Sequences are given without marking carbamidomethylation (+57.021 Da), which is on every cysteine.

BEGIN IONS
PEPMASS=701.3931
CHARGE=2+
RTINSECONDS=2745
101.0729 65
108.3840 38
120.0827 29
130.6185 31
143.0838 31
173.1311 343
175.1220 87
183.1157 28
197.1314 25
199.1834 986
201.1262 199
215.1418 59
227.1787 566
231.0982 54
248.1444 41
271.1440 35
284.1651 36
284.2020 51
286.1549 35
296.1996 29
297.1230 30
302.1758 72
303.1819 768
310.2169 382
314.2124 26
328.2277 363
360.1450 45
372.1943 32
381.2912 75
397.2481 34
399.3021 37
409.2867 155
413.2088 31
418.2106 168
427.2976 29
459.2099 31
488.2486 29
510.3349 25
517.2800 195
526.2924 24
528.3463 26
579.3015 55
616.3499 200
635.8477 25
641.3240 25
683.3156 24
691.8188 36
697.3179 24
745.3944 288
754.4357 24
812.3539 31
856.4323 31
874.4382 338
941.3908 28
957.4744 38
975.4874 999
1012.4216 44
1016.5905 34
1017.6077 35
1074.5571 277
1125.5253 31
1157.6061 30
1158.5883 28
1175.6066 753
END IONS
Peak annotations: 101.07 -> Q immonium | 173.13 -> internal TV-28 | 175.12 -> y(1) | 183.12 -> internal TV-18 | 197.13 -> internal IT-18 | 199.18 -> a(2) | 201.13 -> internal TV | 215.14 -> internal IT | 227.18 -> b(2) | 284.17 -> internal TVT-18 | 286.15 -> y(2)-17 | 296.20 -> internal ITV-18 | 302.18 -> internal TVT | 303.18 -> y(2) | 310.22 -> b(3)-18 | 314.21 -> internal ITV | 328.23 -> b(3) | 360.15 -> internal TEE | 399.30 -> a(4) | 409.29 -> b(4)-18 | 418.21 -> y(3) | 427.30 -> b(4) | 488.25 -> y(8)^2 | 510.33 -> b(5)-18 | 517.28 -> y(4) | 528.35 -> b(5) | 579.30 -> y(10)-18^2 | 616.35 -> y(5) | 635.85 -> y(11)-18^2 | 745.39 -> y(6) | 856.43 -> y(7)-18 | 874.44 -> y(7) | 957.47 -> y(8)-18 | 975.49 -> y(8) | 1074.56 -> y(9) | 1157.61 -> y(10)-18 | 1158.59 -> y(10)-17 | 1175.61 -> y(10)
ID: LITVTEEVVDQR - 0.99
PTMs: none | Monoisotopic mass: 1400.7511 Da | Precursor error: +14.6 ppm | Intensity explained: 90% | Bond coverage: 10 of 11 | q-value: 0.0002 | Protein: Pseudouridine synthase (rluD, A0A1D2LDF9) | Residues: 5-16 | Taxon: Brochothrix thermosphacta | Order not shown by the fragments: none

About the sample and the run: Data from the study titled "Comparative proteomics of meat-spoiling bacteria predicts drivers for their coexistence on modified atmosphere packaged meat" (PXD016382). Conditions of this sample: material: bacterial cells; medium: meat simulation medium; time: exponential growth phase. The sample was digested using trypsin. Instrument: Q Exactive HF-X, HCD.